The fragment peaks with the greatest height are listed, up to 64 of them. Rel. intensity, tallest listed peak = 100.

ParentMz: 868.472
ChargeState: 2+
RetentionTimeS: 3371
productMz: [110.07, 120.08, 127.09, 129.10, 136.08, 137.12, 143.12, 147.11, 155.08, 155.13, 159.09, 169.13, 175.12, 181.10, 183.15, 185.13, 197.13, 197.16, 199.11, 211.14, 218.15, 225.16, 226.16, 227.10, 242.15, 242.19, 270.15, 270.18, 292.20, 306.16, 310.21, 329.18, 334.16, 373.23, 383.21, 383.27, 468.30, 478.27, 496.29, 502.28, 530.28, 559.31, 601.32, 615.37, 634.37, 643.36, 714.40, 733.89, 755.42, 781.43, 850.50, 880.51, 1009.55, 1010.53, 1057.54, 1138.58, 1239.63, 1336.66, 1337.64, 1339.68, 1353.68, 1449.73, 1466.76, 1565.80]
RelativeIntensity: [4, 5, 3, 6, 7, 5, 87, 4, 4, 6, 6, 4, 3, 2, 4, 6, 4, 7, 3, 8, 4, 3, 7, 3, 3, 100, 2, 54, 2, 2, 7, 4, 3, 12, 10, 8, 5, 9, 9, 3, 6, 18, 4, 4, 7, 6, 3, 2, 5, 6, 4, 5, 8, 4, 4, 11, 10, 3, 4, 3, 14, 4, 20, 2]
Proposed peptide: [Carbamidomethyl]-LVINTEEVFRPYAK (confidence 75%)
Assigned peaks: 147.11 y1, 218.15 y2, 478.27 y4, 634.37 y5, 781.43 y6, 880.51 y7, 1009.55 y8, 1138.58 y9, 1239.63 y10, 1353.68 y11, 1466.76 y12, 733.89 y12^2, 1565.80 y13, 270.18 b2, 383.27 b3, 129.10 y1-18, 1336.66 y11-17, 1449.73 y12-17, 143.12 a1, 242.19 a2, 329.18 internal-INT, 120.08 Imm-F, 136.08 Imm-Y

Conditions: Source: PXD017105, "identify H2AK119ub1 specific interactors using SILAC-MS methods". Material from Homo sapiens was analysed. Sample details: strain: HEK293T; material: nuclear extract pull-down; extract: mononucleosome pull-down, in-gel digest; bait: H2AK119ub1 mononucleosome and unmodified H2A mononucleosome mixed. The digestion used trypsin. These are HCD spectra acquired on Q Exactive.